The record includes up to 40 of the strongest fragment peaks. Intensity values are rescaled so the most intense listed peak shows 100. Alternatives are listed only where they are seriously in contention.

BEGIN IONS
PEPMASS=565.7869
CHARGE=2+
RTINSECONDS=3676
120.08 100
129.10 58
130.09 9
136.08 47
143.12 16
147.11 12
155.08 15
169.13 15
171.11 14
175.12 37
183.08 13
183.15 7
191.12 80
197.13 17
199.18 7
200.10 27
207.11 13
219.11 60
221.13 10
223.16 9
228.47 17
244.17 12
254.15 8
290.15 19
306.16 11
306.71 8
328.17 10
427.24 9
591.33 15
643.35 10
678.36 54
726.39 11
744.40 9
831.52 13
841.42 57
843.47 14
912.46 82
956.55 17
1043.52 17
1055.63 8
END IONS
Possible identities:
1. AFAYSSCLIR, firm, 99%
Modifications: none | Monoisotopic mass: 1129.5590 Da | Matched intensity: 57% | From protein: Zinc finger protein 41 homolog (ZFP41, Q8N8Y5) | Residues: 179-188 | Neutral mass: 1129.559 Da
Labelled peaks:
120.08 → immonium F
912.46 → y8
191.12 → a2
219.11 → b2
841.42 → y7
678.36 → y6
136.08 → immonium Y
175.12 → y1
290.15 → b3
591.33 → y5
Likely co-fragmented peptide: AQLPVMVIVTPQDRK (3+), giving y1 147.11, b2 200.10, y6 744.40, y7 843.47, y8 956.55, y9 1055.63

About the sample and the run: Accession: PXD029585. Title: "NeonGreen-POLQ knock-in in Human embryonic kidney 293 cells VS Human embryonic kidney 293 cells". Species: Homo sapiens. Experimental condition: strain: HEK-293T; material: nuclear extract; extract: mNeonGreen-Trap immunoprecipitation. Digestion protease: trypsin. Spectra from Orbitrap Exploris 480, fragmentation method HCD.